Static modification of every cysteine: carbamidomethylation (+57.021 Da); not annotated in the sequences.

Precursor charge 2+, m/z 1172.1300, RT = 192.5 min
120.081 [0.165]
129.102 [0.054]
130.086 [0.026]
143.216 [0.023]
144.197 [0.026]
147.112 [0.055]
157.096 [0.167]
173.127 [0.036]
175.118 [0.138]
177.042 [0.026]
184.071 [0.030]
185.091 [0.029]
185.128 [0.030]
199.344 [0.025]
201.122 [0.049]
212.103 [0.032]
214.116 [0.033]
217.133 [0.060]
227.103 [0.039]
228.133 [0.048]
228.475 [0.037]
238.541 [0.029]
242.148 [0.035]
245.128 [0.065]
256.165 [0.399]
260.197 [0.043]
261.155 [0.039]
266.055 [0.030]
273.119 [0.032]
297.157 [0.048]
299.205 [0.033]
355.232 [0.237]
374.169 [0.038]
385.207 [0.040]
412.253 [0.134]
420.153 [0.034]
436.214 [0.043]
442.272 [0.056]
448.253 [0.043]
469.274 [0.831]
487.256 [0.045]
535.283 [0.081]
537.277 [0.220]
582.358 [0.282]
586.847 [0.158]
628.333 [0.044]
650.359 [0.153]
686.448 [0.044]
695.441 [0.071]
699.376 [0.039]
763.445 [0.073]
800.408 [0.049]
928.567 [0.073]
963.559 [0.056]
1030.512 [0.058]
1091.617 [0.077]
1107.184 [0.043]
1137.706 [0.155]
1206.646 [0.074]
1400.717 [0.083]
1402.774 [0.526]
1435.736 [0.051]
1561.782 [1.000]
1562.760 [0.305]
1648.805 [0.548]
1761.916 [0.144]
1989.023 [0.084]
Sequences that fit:
#1 [Carbamyl]-LVVGGLLSPEEDQSLLLSQFR, 99%
Modifications: carbamylation on the N-terminus | Elemental formula: C104H171N27O34 | Precursor mass error: -1.2 ppm | Bonds covered: 15 of 20 | Protein match: Nucleolar complex protein 4 homolog (NOC4L, Q9BVI4) | Protein positions: 152-172 | Protein's organism: Homo sapiens | Neutral mass: 2342.245 Da | Order taken from the database: P9-E11, S14-L15, S18-F20
What each peak is: 1561.782 (y13), 469.274 (b5), 1648.805 (y14), 256.165 (b2), 582.358 (b6), 355.232 (b3), 537.277 (y4), 157.096 (b1), 120.081 (Imm-F), 650.359 (y5), 175.118 (y1), 412.253 (b4), 1989.023 (y18), 1091.617 (y9), 1206.646 (y10), 763.445 (y6), 695.441 (b7), 963.559 (y8), 129.102 (a1), 201.122 (int LS), 228.133 (int GGL), 227.103 (int PE), 173.127 (int LS-CO), 214.116 (int VGG), 185.091 (int SP)

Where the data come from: The sample is from Homo sapiens. The enzyme used for digestion was trypsin. MS2 fragmentation method: HCD.